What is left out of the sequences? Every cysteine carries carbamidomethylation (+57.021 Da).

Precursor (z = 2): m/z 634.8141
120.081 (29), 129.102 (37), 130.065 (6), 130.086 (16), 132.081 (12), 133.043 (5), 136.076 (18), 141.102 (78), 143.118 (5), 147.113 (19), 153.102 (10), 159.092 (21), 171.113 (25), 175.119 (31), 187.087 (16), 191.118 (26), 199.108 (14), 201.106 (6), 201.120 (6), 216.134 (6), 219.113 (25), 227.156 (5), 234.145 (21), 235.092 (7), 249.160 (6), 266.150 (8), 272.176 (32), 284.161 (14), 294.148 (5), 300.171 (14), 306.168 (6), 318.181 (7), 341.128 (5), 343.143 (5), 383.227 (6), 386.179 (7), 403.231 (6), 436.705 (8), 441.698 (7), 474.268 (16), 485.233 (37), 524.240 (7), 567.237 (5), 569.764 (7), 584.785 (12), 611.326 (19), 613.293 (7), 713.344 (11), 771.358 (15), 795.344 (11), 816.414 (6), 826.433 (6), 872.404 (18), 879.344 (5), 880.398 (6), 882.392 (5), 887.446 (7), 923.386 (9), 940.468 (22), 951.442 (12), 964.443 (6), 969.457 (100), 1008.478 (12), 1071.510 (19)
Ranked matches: {"IWPTCHALDR": "99%"}
Modifications: only the fixed ones | Monoisotopic mass: 1267.6132 Da | Mass error: +0.4 ppm | Intensity explained: 38% | Bonds covered: 7 of 9 | Observed mass: 1267.614 Da | Stretches of unproven order: I1-W2, L8-D9
Explained peaks:
y1: 175.119
y3: 403.231
y4: 474.268
y5: 611.326
y5++: 306.168
y6: 771.358
y6++: 386.179
y7: 872.404
y7++: 436.705
y8: 969.457
y8++: 485.233
b2: 300.171
y8-H2O: 951.442
y9-NH3++: 569.764
a2: 272.176
internal PTCHA: 567.237
C(cam) immonium: 133.043
W immonium: 159.092

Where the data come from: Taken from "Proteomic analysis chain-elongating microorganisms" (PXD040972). Sample conditions: organism: Clostridium kluyveri-dominated enrichment culture; material: cell pellet; medium: mineral medium. The peptides result from digestion with trypsin. Fragmentation: HCD; instrument: Q Exactive.